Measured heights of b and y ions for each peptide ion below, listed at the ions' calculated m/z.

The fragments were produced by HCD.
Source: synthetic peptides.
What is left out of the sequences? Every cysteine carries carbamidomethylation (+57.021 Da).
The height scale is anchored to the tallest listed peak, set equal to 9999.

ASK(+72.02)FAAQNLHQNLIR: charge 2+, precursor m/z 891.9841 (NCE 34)
mz 159.076 intens 238 "b2"
mz 175.119 intens 4431 "y1"
mz 288.203 intens 1399 "y2"
mz 359.193 intens 5292 "b3"
mz 401.287 intens 1063 "y3"
mz 504.291 intens 262 "y8(2+)"
mz 506.261 intens 1941 "b4"
mz 515.330 intens 2739 "y4"
mz 568.320 intens 375 "y9(2+)"
mz 577.298 intens 1033 "b5"
mz 603.839 intens 915 "y10(2+)"
mz 639.357 intens 1245 "y11(2+)"
mz 643.389 intens 4668 "y5"
mz 648.335 intens 754 "b6"
mz 712.891 intens 1499 "y12(2+)"
mz 776.394 intens 259 "b7"
mz 780.448 intens 7924 "y6"
mz 804.928 intens 372 "b14(2+)"
mz 812.950 intens 700 "y13(2+)"
mz 856.466 intens 505 "y14(2+)"
mz 890.437 intens 280 "b8"
mz 893.532 intens 4052 "y7"
mz 1003.521 intens 508 "b9"
mz 1007.574 intens 6996 "y8"
mz 1135.633 intens 6640 "y9"
mz 1140.580 intens 705 "b10"
mz 1206.670 intens 9999 "y10"
mz 1268.638 intens 545 "b11"
mz 1277.707 intens 9755 "y11"
mz 1382.681 intens 261 "b12"
mz 1424.776 intens 6347 "y12"
mz 1495.765 intens 361 "b13"

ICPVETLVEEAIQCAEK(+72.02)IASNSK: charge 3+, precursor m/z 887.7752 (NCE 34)
mz 147.113 intens 9999 "y1"
mz 234.145 intens 4680 "y2"
mz 348.188 intens 3921 "y3"
mz 506.257 intens 3652 "y5"
mz 948.500 intens 3608 "y8"

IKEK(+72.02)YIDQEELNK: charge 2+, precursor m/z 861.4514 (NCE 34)
mz 147.113 intens 3313 "y1"
mz 242.186 intens 3838 "b2"
mz 261.156 intens 9999 "y2"
mz 371.229 intens 4260 "b3"
mz 374.240 intens 4450 "y3"
mz 503.282 intens 2822 "y4"
mz 571.345 intens 2690 "b4"
mz 610.314 intens 886 "b9(2+)"
mz 632.325 intens 2566 "y5"
mz 731.377 intens 621 "b11(2+)"
mz 734.408 intens 3486 "b5"
mz 760.384 intens 3049 "y6"
mz 804.909 intens 3964 "y12(2+)"
mz 847.492 intens 2763 "b6"
mz 875.411 intens 6552 "y7"
mz 962.519 intens 2123 "b7"
mz 988.495 intens 4858 "y8"
mz 1090.578 intens 1426 "b8"
mz 1151.558 intens 7914 "y9"
mz 1219.620 intens 1249 "b9"
mz 1348.663 intens 1866 "b10"
mz 1351.674 intens 3606 "y10"
mz 1480.717 intens 5761 "y11"

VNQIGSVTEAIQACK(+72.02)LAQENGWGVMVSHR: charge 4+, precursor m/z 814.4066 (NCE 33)
mz 175.119 intens 5297 "y1"
mz 214.119 intens 3091 "b2"
mz 312.178 intens 2086 "y2"
mz 315.163 intens 1236 "y5(2+)"
mz 342.177 intens 7157 "b3"
mz 393.208 intens 1203 "y7(2+)"
mz 399.210 intens 8070 "y3"
mz 455.261 intens 3008 "b4"
mz 498.278 intens 3115 "y4"
mz 629.319 intens 7548 "y5"
mz 698.383 intens 1152 "b7"
mz 700.330 intens 867 "y12(2+)"
mz 728.387 intens 1196 "y6"
mz 735.849 intens 3396 "y13(2+)"
mz 785.409 intens 9999 "y7"
mz 792.391 intens 1904 "y14(2+)"
mz 892.449 intens 2795 "y15(2+)"
mz 928.473 intens 1680 "b9"
mz 999.511 intens 2485 "b10"
mz 1027.502 intens 4419 "b28(3+)"
mz 1028.509 intens 4121 "y9"
mz 1057.033 intens 4121 "b19(2+)"
mz 1142.552 intens 3530 "y10"
mz 1271.595 intens 5458 "y11"
mz 1399.654 intens 3198 "y12"
mz 1470.691 intens 4504 "y13"
mz 1583.775 intens 2170 "y14"

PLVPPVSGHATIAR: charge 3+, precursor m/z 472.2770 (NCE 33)
mz 175.119 intens 2285 "y1"
mz 211.144 intens 7011 "b2"
mz 246.156 intens 428 "y2"
mz 310.213 intens 704 "b3"
mz 334.696 intens 437 "y6(2+)"
mz 359.240 intens 173 "y3"
mz 363.206 intens 265 "y7(2+)"
mz 406.722 intens 1137 "y8(2+)"
mz 407.265 intens 270 "b4"
mz 456.257 intens 852 "y9(2+)"
mz 460.288 intens 839 "y4"
mz 504.783 intens 5200 "y10(2+)"
mz 531.325 intens 1817 "y5"
mz 553.309 intens 9999 "y11(2+)"
mz 668.384 intens 482 "y6"
mz 725.405 intens 976 "y7"
mz 812.437 intens 3942 "y8"
mz 911.506 intens 1753 "y9"
mz 1008.559 intens 4094 "y10"
mz 1105.611 intens 362 "y11"

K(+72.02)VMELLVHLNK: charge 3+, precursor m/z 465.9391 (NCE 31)
mz 147.113 intens 4287 "y1"
mz 256.153 intens 4536 "y4(2+)"
mz 261.156 intens 9999 "y2"
mz 280.641 intens 211 "b4(2+)"
mz 300.192 intens 4772 "b2"
mz 305.687 intens 2218 "y5(2+)"
mz 362.229 intens 872 "y6(2+)"
mz 374.240 intens 3713 "y3"
mz 393.725 intens 164 "b6(2+)"
mz 418.771 intens 89 "y7(2+)"
mz 431.232 intens 1100 "b3"
mz 443.259 intens 370 "b7(2+)"
mz 511.299 intens 5331 "y4"
mz 511.789 intens 117 "b8(2+)"
mz 548.813 intens 4892 "y9(2+)"
mz 560.275 intens 3056 "b4"
mz 598.347 intens 1669 "y10(2+)"
mz 610.367 intens 4812 "y5"
mz 673.359 intens 2190 "b5"
mz 723.451 intens 3042 "y6"
mz 786.443 intens 710 "b6"
mz 836.535 intens 4658 "y7"
mz 885.511 intens 286 "b7"
mz 965.578 intens 1938 "y8"
mz 1096.618 intens 331 "y9"

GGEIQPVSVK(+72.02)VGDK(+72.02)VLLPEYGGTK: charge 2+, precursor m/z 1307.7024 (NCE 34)
mz 115.050 intens 439 "b2"
mz 244.093 intens 2917 "b3"
mz 305.182 intens 328 "y3"
mz 357.177 intens 1224 "b4"
mz 362.203 intens 1315 "y4"
mz 485.235 intens 358 "b5"
mz 525.267 intens 1952 "y5"
mz 654.309 intens 323 "y6"
mz 681.357 intens 500 "b7"
mz 696.374 intens 228 "y12(2+)"
mz 751.362 intens 9999 "y7"
mz 864.446 intens 1786 "y8"
mz 977.530 intens 1514 "y9"
mz 1067.573 intens 365 "b10"
mz 1076.599 intens 514 "y10"
mz 1276.715 intens 559 "y11"
mz 1448.763 intens 1422 "y13"
mz 1547.832 intens 483 "y14"
mz 1747.948 intens 312 "y15"

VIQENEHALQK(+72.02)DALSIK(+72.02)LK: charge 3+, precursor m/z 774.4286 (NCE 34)
mz 147.113 intens 3955 "y1"
mz 213.160 intens 5063 "b2"
mz 260.197 intens 3532 "y2"
mz 341.218 intens 2151 "b3"
mz 460.313 intens 7148 "y3"
mz 573.397 intens 3442 "y4"
mz 660.429 intens 9999 "y5"
mz 739.368 intens 1249 "b12(2+)"
mz 773.513 intens 5883 "y6"
mz 804.970 intens 991 "y13(2+)"
mz 831.428 intens 646 "b14(2+)"
mz 844.550 intens 5302 "y7"
mz 850.405 intens 669 "b7"
mz 921.442 intens 2434 "b8"
mz 926.512 intens 682 "y15(2+)"
mz 959.577 intens 5346 "y8"
mz 991.034 intens 1470 "y16(2+)"
mz 1034.526 intens 2285 "b9"
mz 1055.063 intens 1701 "y17(2+)"
mz 1111.605 intens 718 "y18(2+)"
mz 1159.693 intens 4465 "y9"
mz 1162.585 intens 2214 "b10"
mz 1287.752 intens 1968 "y10"
mz 1400.836 intens 2433 "y11"
mz 1471.873 intens 2352 "y12"
mz 1608.932 intens 768 "y13"